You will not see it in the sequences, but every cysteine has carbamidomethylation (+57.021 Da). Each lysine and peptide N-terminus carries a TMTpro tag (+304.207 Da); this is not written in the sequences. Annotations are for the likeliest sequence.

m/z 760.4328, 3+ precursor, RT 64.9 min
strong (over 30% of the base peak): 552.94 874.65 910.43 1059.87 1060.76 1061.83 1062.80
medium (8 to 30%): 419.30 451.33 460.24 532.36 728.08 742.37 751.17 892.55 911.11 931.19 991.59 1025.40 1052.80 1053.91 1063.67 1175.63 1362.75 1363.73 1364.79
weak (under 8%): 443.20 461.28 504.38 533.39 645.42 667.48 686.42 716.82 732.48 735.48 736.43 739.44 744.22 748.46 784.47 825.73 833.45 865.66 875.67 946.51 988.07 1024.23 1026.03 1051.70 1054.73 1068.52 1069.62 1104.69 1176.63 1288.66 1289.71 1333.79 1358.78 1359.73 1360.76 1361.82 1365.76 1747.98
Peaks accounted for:
mz,ion
460.24,y(4)
892.55,y(5) +K
991.59,y(6) +V
1104.69,y(7) +I
552.94,y(7)²⁺
1333.79,y(9) +ND
667.48,y(9)²⁺
716.82,y(10)²⁺ +V
1747.98,y(13) +PMS
874.65,y(13)²⁺
931.19,y(14)²⁺ +I
419.30,b(1) +N
532.36,b(2) +I
946.51,b(6)
1060.76,b(7) +N
1175.63,b(8) +D
1288.66,b(9) +I
910.43,b(11)²⁺ +VK
988.07,b(13)²⁺ +PG
443.20,y(4)-NH3
865.66,y(13)-H2O²⁺
742.37,b(4)-H2O
504.38,a(2)
732.48,a(4)
461.28,y(4) M+1
533.39,b(2) M+1
1176.63,b(8) M+1
1289.71,b(9) M+1
Sequence: NIPMSVNDIVKPGMR
Match probability: 99%
Runners-up: none
PTMs: only the fixed ones | Formula: C87[13C]14H173N23[15N]4O27S2 | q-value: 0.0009 | Species: Homo sapiens | Order not fixed by the main ion series: P3-S5, P12-G13, M14-R15

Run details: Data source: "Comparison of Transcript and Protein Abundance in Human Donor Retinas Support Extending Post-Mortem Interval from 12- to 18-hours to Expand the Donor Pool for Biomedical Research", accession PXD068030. Species of origin: Homo sapiens. Experimental condition: material: retina (macular punch inferior to fovea); mixed in multiplex: post-mortem interval 12 h and 18 h, 7 donors; fraction: high pH fraction 33% acetonitrile. Proteins were subjected to digestion with trypsin. The fragmentation method was CID, and the measurements were made on Orbitrap Eclipse. MS2 resolution: low (0.5 m/z tolerance).